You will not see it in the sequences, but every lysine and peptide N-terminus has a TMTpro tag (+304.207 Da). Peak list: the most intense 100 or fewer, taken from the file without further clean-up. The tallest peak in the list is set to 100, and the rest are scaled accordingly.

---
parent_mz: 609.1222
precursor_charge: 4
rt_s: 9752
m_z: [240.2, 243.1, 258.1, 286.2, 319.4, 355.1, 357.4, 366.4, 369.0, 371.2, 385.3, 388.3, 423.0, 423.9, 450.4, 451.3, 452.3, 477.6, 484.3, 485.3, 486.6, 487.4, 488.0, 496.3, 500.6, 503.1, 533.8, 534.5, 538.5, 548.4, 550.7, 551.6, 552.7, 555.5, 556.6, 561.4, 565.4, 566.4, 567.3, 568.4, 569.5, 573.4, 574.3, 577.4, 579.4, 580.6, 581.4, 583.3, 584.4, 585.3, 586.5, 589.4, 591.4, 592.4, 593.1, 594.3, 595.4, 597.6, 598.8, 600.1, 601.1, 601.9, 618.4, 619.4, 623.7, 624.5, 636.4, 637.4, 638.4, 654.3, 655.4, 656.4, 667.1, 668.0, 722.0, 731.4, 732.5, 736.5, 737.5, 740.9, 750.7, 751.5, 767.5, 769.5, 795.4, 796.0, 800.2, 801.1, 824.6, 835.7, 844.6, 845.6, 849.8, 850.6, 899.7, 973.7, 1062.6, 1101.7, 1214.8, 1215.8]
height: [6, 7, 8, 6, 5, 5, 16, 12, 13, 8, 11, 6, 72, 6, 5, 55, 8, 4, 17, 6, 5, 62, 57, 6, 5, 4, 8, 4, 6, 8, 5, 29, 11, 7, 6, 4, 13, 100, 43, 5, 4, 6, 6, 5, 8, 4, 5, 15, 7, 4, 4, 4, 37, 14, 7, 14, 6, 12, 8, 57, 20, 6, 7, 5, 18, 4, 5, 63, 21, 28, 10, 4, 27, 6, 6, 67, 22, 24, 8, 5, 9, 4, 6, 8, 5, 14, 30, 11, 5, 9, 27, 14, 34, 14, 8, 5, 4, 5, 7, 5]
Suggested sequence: VLTILEQIPGMVVVADK (0.99)
Modifications: only the fixed ones | Formula: C99[13C]14H195N21[15N]4O30S | Calculated monoisotopic mass: 2432.4573 Da | Share of listed intensity explained: 52% | Bonds covered: 12 of 16 | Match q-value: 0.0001 | Protein match: Putative phospholipase B-like 2 (PLBD2, Q8NHP8) | Precursor neutral mass: 2432.460 Da | Residues whose order the peaks leave open: V1-T3, P9-M11
Annotation: 451.3 y1, 566.4 y2, 637.4 y3, 736.5 y4, 369.0 y4²⁺, 835.7 y5, 667.1 y10²⁺, 618.4 b3, 366.4 b4²⁺, 844.6 b5, 423.0 b5²⁺, 973.7 b6, 487.4 b6²⁺, 1101.7 b7, 551.6 b7²⁺, 1214.8 b8, 750.7 b11²⁺, 800.2 b12²⁺, 849.8 b13²⁺, 548.4 y2-H2O, 731.4 y11²⁺ or b4, 452.3 y1 M+1, 567.3 y2 M+1, 638.4 y3 M+1, 737.5 y4 M+1, 845.6 b5 M+1, 1215.8 b8 M+1

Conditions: The sample is from Homo sapiens. HEK293T cells were subjected to Torin1 treatment or withdrawal of single amino acids, and newly synthesized proteins were labelled with azidohomoalanine, enriched on streptavidin and quantified by TMTpro 16plex. Recorded for this sample: strain: HEK293T; material: cultured cells; extract: AHA-labelled newly synthesized proteins, streptavidin enrichment. The peptides come from proteins digested with trypsin. The peptide ions were fragmented by CID; the mass spectrometer was Orbitrap Fusion Lumos. Expect fragment mass errors of up to 0.5 m/z.